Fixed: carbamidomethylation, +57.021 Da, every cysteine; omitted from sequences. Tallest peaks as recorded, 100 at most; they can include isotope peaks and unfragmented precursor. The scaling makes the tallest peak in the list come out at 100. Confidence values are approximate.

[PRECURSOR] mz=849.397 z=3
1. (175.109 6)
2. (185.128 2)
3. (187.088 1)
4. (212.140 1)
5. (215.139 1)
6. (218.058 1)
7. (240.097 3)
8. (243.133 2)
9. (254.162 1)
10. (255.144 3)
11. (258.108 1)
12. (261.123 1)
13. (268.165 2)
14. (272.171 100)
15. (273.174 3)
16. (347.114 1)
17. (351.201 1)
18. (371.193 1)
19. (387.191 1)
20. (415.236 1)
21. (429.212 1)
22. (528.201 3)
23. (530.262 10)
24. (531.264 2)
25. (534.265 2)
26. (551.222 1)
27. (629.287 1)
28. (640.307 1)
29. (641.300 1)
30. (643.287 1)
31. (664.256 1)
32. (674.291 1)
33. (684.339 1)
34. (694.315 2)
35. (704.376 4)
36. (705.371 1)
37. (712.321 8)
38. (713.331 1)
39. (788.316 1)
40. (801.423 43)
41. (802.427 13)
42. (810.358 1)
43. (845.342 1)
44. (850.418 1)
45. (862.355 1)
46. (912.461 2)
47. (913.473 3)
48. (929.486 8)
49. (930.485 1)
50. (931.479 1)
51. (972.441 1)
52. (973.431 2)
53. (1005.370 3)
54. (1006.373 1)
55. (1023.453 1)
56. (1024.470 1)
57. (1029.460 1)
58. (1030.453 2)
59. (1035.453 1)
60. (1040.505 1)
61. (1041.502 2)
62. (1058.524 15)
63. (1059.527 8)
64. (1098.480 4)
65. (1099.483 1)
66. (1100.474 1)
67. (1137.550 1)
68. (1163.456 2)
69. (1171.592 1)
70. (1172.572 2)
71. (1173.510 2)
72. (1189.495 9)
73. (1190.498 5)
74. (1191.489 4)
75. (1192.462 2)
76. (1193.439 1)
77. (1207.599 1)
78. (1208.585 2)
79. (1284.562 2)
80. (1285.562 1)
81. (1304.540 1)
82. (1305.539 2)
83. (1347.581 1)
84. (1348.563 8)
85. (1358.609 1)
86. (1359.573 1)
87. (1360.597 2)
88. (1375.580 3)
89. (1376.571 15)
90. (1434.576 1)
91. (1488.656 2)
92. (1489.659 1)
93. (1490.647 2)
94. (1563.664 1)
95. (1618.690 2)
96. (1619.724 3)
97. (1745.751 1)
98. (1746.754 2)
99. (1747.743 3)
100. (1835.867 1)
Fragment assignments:
y2 +PR	272.171
y4 +FD	534.265
y6 +GL	704.376
y7 +P	801.423
y8 +Q	929.486
y9 +E	1058.524
b2 +AI	185.128
b4 +N(deam)S	387.191
b7 +SHT	712.321
b9 +PY	972.441
b10 +G	1029.460
b11 +C	1189.495
b12 +W	1375.580
b13 +I	1488.656
b15 +EQ	1745.751
y2-H2O	254.162
y2-NH3	255.144
y8-NH3	912.461
y9-H2O	1040.505
y9-NH3	1041.502
b7-H2O	694.315
a12	1347.581
internal IE-CO	215.139
internal GC	218.058
internal EQ-H2O	240.097
internal IE	243.133
internal EQ	258.108
internal PY	261.123
internal PGL	268.165
internal CW	347.114
internal IEQ	371.193
internal PGLF	415.236
internal WIE	429.212
internal PGLFD	530.262
internal PYGCW	664.256
y2 iso1	273.174
internal PGLFD iso1	531.264
b7 iso1	713.331
y7 iso1	802.427
y8 iso1	930.485
y9 iso1	1059.527
b11 iso1	1190.498
b13 iso1	1489.659
b15 iso1	1746.754
b15 iso2	1747.743
Likeliest peptide: AIN(deam)SSHTPYGCWIEQPGLFDPR (0.90)
PTMs: deamidation on N3
Chemical formula: C114H164N30O35S
Theoretical neutral mass: 2545.1696 Da
Share of listed intensity explained: 73%
Precursor neutral mass: 2545.169 Da

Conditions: Organism: Sordaria macrospora. Sample details: strain: R19027 (wild type); genotype: wild type; genome: PRJNA391581; material: mycelium; time: 7 days; medium: BMM liquid medium; method: trypsin digestion, pH 8. Proteins were subjected to digestion with trypsin.